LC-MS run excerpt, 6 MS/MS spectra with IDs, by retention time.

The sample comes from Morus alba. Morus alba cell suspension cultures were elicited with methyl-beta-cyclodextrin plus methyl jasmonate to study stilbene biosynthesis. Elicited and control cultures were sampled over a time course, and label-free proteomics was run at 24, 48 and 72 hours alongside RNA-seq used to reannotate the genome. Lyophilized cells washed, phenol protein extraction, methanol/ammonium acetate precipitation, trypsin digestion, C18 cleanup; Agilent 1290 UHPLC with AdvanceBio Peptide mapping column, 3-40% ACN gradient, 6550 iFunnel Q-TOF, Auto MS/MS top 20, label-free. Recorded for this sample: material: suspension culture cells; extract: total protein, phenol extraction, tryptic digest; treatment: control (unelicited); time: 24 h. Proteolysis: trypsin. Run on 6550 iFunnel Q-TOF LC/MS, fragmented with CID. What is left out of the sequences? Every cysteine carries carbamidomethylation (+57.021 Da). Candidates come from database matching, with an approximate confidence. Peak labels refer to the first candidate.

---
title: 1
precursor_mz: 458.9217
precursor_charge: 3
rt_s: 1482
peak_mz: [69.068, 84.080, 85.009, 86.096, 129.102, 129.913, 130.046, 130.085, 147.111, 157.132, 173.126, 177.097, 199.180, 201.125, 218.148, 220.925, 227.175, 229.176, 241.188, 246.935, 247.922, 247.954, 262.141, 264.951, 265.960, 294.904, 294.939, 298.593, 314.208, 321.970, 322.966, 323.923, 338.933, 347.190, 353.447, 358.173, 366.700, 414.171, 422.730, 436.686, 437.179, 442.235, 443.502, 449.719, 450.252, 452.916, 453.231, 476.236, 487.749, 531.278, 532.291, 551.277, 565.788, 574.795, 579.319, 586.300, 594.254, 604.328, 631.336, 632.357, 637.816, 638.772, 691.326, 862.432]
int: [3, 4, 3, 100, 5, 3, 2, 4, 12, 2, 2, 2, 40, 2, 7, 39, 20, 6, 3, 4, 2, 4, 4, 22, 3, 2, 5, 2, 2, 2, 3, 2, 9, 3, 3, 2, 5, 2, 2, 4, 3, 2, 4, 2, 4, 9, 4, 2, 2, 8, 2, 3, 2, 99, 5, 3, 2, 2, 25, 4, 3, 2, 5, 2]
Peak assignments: {"147.111": "y1+", "218.148": "y2+", "347.190": "y3+", "476.236": "y4+", "604.328": "y5+", "366.700": "y6++", "531.278": "y9++", "574.795": "y10++", "631.336": "y11++", "227.175": "b2+", "314.208": "b3+", "129.102": "y1-H2O+", "130.085": "y1-NH3+", "201.125": "y2-NH3+", "565.788": "y10-H2O++", "199.180": "a2+", "452.916": "p-H2O+++", "84.080": "immonium K-NH3", "86.096": "immonium L/I"}
Assignment: ILSSIEQKEEAK - firm
Formula: C59H103N15O22
Monoisotopic mass: 1373.7402 Da
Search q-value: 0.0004

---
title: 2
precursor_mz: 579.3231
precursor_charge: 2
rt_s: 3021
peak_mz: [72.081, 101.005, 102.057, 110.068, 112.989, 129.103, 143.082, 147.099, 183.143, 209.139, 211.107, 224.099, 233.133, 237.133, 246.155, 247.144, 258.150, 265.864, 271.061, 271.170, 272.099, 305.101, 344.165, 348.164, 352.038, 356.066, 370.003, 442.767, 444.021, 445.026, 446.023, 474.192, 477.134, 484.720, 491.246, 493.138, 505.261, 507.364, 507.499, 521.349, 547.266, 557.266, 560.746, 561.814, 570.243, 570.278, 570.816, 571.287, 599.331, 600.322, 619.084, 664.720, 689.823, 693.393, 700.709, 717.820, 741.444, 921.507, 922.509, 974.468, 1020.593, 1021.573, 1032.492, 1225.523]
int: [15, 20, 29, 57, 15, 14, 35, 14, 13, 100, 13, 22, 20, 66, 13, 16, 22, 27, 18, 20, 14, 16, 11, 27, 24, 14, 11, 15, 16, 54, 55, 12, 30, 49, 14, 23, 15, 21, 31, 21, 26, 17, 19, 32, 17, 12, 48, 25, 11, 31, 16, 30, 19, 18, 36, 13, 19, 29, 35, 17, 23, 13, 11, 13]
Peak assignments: {"693.393": "y5+", "921.507": "y7+", "237.133": "b2+", "348.164": "b3-H2O+", "209.139": "a2+", "570.816": "p-NH3++", "72.081": "immonium V"}
Assignment: HVEVEYLLR - good
Formula: C53H84N14O15
Monoisotopic mass: 1156.6241 Da
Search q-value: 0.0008

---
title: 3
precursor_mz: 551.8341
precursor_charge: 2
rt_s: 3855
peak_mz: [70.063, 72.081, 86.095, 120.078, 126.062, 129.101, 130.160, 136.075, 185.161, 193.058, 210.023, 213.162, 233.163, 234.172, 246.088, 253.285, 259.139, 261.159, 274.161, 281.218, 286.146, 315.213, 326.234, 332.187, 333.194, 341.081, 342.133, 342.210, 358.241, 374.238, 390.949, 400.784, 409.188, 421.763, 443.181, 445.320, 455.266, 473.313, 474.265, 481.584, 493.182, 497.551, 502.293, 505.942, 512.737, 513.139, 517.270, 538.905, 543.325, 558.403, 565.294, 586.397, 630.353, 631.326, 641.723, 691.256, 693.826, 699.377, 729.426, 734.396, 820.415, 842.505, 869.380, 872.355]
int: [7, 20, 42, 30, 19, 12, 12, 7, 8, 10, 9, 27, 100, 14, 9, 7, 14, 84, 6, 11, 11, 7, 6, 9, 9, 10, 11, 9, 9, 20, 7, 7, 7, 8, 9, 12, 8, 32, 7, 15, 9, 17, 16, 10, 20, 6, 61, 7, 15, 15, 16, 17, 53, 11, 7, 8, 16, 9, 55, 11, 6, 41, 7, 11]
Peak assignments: {"332.187": "y4+", "517.270": "y7+", "259.139": "y7++", "630.353": "y8+", "729.426": "y9+", "842.505": "y10+", "421.763": "y10++", "261.159": "b2+", "374.238": "b3+", "473.313": "b4+", "586.397": "b5+", "129.101": "y1-H2O+", "233.163": "a2+", "558.403": "a5+", "543.325": "p-NH3++", "72.081": "immonium V", "86.095": "immonium L/I", "120.078": "immonium F"}
Assignment: LFIVIGAGGAGK - good
Formula: C52H87N13O13
Monoisotopic mass: 1101.6546 Da
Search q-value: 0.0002

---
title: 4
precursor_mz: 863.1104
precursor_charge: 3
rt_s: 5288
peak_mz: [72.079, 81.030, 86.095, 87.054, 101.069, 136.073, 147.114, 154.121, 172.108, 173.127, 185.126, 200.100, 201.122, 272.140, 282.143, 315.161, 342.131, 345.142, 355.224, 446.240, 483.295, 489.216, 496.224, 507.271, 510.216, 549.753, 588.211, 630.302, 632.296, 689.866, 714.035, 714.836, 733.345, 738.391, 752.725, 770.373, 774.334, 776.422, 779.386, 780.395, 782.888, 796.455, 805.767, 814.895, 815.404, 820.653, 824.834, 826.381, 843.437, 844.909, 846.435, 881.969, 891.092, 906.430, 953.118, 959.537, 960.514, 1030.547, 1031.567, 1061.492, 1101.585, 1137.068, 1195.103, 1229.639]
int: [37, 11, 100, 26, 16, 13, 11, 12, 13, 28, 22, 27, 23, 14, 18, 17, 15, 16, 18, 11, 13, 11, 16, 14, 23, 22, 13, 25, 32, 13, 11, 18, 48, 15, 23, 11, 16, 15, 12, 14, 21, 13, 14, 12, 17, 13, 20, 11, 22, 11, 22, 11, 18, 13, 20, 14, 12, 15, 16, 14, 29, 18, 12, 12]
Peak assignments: {"147.114": "y1+", "446.240": "y4+", "632.296": "y6+", "733.345": "y7+", "846.435": "y8+", "1030.547": "y10+", "1101.585": "y11+", "1229.639": "y12+", "1137.068": "y23++", "201.122": "b2+", "315.161": "b3+", "826.381": "b8+", "507.271": "y10-NH3++", "510.216": "b5-NH3+", "173.127": "a2+", "200.100": "internal GAA", "345.142": "internal TGEG", "72.079": "immonium V", "86.095": "immonium L/I", "87.054": "immonium N", "136.073": "immonium Y"}
Assignment: SINPDEAVAYGAAVQAAILTGEGNQK - good
Formula: C111H179N31O40
Monoisotopic mass: 2586.2926 Da
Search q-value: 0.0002

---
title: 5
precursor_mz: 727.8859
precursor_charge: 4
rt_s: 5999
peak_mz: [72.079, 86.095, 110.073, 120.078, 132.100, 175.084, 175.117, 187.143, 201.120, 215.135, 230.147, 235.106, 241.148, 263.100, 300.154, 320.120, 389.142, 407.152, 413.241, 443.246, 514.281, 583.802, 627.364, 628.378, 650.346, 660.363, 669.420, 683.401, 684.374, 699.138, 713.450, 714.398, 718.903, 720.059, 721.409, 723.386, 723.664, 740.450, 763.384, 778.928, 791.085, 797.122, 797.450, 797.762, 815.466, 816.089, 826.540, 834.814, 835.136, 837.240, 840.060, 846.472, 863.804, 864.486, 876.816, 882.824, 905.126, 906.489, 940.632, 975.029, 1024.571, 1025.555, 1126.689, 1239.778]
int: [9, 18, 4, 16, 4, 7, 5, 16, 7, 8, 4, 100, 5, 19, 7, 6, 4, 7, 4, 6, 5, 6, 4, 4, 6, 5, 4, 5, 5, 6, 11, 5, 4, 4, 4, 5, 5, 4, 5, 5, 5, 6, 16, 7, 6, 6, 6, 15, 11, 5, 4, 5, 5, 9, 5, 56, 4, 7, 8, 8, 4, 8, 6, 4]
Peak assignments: {"175.117": "y1+", "815.466": "y7+", "514.281": "y14+++", "906.489": "y17++", "975.029": "y18++", "650.346": "y18+++", "1024.571": "y19++", "797.122": "y22+++", "834.814": "y23+++", "863.804": "y24+++", "882.824": "y25+++", "263.100": "b2+", "320.120": "b3+", "407.152": "b4+", "797.450": "y7-H2O+", "389.142": "b4-H2O+", "583.802": "b11-H2O++", "235.106": "a2+", "723.386": "p-H2O++++", "201.120": "internal SI", "230.147": "internal TK", "72.079": "immonium V", "86.095": "immonium L/I", "110.073": "immonium H", "120.078": "immonium F"}
Assignment: DFGSIDILVHSLANGPEVTKPLLETSR - good
Formula: C129H210N34O42
Monoisotopic mass: 2907.5342 Da
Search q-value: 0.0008
Probably co-isolated: TLLDALIPASVVLK/2 at m/z 726.96, with b4+ 443.246, b6+ 627.364, y7+ 713.450, b7+ 740.450, y8+ 826.540

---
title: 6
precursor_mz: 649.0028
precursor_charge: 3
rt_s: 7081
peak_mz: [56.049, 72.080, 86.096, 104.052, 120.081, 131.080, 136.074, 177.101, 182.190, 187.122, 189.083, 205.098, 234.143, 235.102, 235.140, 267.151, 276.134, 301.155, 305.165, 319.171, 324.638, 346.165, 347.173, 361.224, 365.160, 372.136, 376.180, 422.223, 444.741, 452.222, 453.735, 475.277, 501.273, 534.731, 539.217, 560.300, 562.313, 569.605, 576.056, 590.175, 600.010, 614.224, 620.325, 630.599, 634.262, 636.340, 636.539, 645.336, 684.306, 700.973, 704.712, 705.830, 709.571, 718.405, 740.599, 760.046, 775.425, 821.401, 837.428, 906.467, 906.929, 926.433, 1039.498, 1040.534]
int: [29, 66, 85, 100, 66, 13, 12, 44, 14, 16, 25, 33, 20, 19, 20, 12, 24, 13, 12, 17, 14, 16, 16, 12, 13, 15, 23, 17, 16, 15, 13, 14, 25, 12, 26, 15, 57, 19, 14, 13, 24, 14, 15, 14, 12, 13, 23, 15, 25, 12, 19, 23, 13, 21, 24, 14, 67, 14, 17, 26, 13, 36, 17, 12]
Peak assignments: {"234.143": "y2+", "475.277": "y5+", "562.313": "y6+", "718.405": "y8+", "775.425": "y9+", "906.467": "y10+", "453.735": "y10++", "205.098": "b2+", "276.134": "b3+", "926.433": "b9+", "501.273": "y11-H2O++", "177.101": "a2+", "72.080": "immonium V", "86.096": "immonium L/I", "104.052": "immonium M", "120.081": "immonium F"}
Assignment: GFAGFAIDFLMGGVSAAVSK - good
Formula: C90H137N21O25S
Monoisotopic mass: 1943.9815 Da
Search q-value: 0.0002